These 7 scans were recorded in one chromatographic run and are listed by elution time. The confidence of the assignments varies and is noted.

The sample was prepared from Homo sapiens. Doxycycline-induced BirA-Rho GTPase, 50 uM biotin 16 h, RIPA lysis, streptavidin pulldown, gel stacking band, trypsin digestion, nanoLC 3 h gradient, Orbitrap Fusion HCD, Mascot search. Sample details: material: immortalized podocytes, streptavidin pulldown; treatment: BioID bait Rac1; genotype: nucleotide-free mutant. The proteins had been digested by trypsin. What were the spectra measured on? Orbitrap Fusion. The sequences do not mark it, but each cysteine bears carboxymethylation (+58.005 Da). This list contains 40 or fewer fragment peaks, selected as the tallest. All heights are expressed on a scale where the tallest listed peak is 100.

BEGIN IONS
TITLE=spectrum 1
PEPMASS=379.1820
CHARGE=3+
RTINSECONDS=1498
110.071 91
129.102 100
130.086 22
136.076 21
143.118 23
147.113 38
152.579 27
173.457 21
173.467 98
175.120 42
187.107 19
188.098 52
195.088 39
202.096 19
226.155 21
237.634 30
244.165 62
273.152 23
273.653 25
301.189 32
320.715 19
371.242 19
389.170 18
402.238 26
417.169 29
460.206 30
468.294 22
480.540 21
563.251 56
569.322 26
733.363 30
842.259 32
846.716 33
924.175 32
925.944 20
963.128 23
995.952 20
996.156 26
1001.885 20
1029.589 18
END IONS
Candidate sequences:
* AHGHGICTGPK: confident
Annotation:
ion	m/z
y1-H2O	129.102
imm(H)	110.071
y2	244.165
y5	563.251
y1	147.113
y3	301.189
b5	460.206
y7	733.363
y4	402.238
y1-NH3	130.086
y2-H2O	226.155
b4^2	202.096
HGHG internal	389.170

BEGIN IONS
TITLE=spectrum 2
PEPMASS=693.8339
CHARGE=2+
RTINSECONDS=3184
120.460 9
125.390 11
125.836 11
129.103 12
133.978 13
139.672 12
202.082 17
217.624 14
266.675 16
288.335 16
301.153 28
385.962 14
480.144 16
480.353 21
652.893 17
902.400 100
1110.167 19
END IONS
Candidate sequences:
* SNVALPANSEDGGR: tentative
Annotation:
ion	m/z
y9	902.400
b3	301.153
b2	202.082

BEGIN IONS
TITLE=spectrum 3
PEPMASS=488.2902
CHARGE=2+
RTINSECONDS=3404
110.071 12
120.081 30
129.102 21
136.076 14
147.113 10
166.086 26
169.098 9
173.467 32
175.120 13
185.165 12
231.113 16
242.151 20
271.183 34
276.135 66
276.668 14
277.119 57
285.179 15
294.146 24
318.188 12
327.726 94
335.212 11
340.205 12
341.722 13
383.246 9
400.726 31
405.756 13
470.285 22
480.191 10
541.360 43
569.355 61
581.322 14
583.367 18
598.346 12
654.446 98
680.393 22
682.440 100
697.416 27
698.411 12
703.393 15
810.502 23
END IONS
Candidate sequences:
* RKGQVIQF: fairly confident
Annotation:
ion	m/z
b6	682.440
a6	654.446
y2-H2O	276.135
b5	569.355
y2-NH3	277.119
a5	541.360
imm(F)	120.081
y1	166.086
y2	294.146
b7	810.502
b4	470.285
b5^2	285.179
b5-NH3^2	276.668
b7^2	405.756
b6^2	341.722

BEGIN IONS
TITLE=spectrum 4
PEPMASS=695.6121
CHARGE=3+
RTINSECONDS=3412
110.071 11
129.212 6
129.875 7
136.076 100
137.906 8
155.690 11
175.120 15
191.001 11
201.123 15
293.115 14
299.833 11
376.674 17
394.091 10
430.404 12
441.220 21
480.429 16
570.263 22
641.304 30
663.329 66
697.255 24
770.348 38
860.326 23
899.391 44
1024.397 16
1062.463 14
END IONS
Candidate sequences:
* DNSHNEYYYEEAEHER: confident
Annotation:
ion	m/z
imm(Y)	136.076
y7	899.391
y6	770.348
y5	641.304
b6	697.255
b7	860.326
y4	570.263
y3	441.220
y6-H2O^2	376.674
y1	175.120
EY internal	293.115
y8	1062.463
imm(H)	110.071

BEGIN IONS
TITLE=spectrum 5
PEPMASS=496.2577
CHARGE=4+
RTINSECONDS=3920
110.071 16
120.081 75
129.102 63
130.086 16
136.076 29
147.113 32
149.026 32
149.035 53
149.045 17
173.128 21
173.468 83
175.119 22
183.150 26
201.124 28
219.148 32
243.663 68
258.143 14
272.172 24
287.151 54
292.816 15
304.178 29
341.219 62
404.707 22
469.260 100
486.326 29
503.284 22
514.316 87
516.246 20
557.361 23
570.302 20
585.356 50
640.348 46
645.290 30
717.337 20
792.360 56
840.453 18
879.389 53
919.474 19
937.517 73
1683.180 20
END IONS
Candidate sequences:
* FRPLADGSSNPSLHENLK: fairly confident
Annotation:
ion	m/z
y8^2	469.260
b4	514.316
imm(F)	120.081
y8	937.517
y1-H2O	129.102
b2-NH3	287.151
b5	585.356
y5	640.348
y1	147.113
b2	304.178
a5	557.361
y4	503.284
y7	840.453
imm(H)	110.071
y1-NH3	130.086
Looks chimeric with: ISFEDEPR (2+, m/z 496.74): y1 175.119, b2 201.124, y2 272.172, y4 516.246, y5 645.290, y6 792.360, y7 879.389

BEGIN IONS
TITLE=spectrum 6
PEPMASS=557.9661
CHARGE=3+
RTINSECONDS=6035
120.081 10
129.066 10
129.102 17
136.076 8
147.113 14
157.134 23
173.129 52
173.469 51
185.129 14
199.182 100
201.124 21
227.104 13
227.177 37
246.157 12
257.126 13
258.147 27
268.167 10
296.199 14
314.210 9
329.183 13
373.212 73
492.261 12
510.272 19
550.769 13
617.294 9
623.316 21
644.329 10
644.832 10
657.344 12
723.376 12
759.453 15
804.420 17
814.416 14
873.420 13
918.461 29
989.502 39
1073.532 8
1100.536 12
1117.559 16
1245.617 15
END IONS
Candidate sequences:
* LLSLGAQANFFHPEK: confident
Annotation:
ion	m/z
a2	199.182
y3	373.212
LS-CO internal	173.129
y8	989.502
b2	227.177
y7	918.461
y2-H2O	258.147
LS internal	201.124
y11^2	623.316
y4	510.272
y1-H2O	129.102
y6	804.420
y9	1117.559
y11	1245.617
b3-H2O	296.199
y1	147.113
PE internal	227.104
GAQ internal	257.126
SLGA internal	329.183
y9-NH3^2	550.769
y5	657.344
y13^2	723.376
y9-NH3	1100.536
y4-H2O	492.261
GA internal	129.066
imm(F)	120.081
b3	314.210

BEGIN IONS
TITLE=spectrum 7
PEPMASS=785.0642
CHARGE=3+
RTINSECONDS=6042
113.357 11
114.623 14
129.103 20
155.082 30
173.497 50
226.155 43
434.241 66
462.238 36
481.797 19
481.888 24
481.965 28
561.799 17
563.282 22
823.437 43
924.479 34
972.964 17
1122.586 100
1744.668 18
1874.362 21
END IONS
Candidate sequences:
* [-17.0265]-QPGPVTNGQLQQPTTGAASGGYIK: tentative
Annotation:
ion	m/z
y12	1122.586
a5	434.241
y9	823.437
b5	462.238
y10	924.479
PG internal	155.082
b6	563.282
y1-H2O	129.103
y12^2	561.799